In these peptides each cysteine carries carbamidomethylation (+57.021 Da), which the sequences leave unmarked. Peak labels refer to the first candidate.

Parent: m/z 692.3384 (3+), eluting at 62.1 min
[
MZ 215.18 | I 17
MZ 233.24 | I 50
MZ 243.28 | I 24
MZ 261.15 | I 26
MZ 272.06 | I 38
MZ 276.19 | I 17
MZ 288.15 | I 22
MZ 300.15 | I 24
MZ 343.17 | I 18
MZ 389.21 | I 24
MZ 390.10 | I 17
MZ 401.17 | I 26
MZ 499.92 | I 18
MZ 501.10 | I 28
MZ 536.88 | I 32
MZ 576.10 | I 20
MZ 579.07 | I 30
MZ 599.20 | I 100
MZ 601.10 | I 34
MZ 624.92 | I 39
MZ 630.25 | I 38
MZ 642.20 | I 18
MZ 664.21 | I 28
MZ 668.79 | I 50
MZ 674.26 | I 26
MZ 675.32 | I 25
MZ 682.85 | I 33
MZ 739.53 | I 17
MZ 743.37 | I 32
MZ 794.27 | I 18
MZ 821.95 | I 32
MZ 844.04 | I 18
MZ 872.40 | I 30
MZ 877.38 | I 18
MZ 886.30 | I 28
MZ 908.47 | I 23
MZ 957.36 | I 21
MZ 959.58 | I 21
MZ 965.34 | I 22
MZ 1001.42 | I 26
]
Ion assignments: y(2) 288.15; b(3) 389.21; y(8)^2 or y(4) 501.10; y(5) 630.25; y(6) 743.37; y(13)^2 794.27; y(14)^2 844.04; y(7) 872.40; y(8) 1001.42
Top candidate: CDLVSEQELEQ[Deamidated]LENVLR (95%)
Mods: deamidation on Q11; Calculated monoisotopic mass: 2073.9889 Da; Precursor error: +2.2 ppm; Cleavages seen: 7 of 16; Source protein: Zinc chaperone YciC (yciC, P94400); Location: 185-201; Taxon: Bacillus subtilis; Residues whose order the peaks leave open: C1-L3, S5-L9, E13-V15, L16-R17

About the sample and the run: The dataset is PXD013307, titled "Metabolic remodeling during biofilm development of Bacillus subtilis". Material from Bacillus subtilis subsp. subtilis NCIB 3610 = ATCC 6051 = DSM 10 was analysed. Recorded for this sample: strain: NCIB 3610; material: pellicle biofilm cells; time: 28 h. The peptides come from proteins digested with trypsin. MS/MS fragmentation: HCD. Fragment masses are of low resolution, good to about 0.5 m/z.